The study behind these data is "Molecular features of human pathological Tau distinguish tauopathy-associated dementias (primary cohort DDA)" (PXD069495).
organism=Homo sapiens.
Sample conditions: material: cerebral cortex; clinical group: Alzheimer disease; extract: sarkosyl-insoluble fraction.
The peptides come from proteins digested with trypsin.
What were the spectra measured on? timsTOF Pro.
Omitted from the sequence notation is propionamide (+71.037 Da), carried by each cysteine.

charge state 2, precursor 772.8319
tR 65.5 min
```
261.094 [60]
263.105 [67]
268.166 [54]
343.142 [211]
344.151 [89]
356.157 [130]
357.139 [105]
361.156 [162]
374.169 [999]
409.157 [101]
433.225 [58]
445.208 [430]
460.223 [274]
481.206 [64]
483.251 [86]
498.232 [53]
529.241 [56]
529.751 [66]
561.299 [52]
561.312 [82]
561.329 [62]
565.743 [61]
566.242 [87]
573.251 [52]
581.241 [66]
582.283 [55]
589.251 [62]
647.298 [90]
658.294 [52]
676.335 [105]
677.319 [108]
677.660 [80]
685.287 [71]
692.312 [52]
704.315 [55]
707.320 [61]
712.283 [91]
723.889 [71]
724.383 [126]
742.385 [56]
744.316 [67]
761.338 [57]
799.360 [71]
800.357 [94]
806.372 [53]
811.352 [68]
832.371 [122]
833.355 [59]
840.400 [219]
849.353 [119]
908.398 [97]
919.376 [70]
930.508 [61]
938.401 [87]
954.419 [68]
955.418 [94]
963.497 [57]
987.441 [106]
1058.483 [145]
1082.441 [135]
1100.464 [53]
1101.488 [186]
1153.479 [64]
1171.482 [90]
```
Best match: SSWVMTCAYAPSGN - 0.90
Modified residues: only the fixed ones; Molecular formula: C66H97N17O22S2; Monoisotopic mass: 1543.6436 Da; Neutral mass: 1543.649 Da; Termini: one end was not made by the enzyme
Identified fragments:
ion	m/z
y4	374.169
y5	445.208
b3	361.156
b4	460.223
b6	692.312
b9	1100.464
y4-H2O	356.157
y4-NH3	357.139
b3-H2O	343.142
b5-H2O	573.251
b10-H2O	1153.479
internal CAY	409.157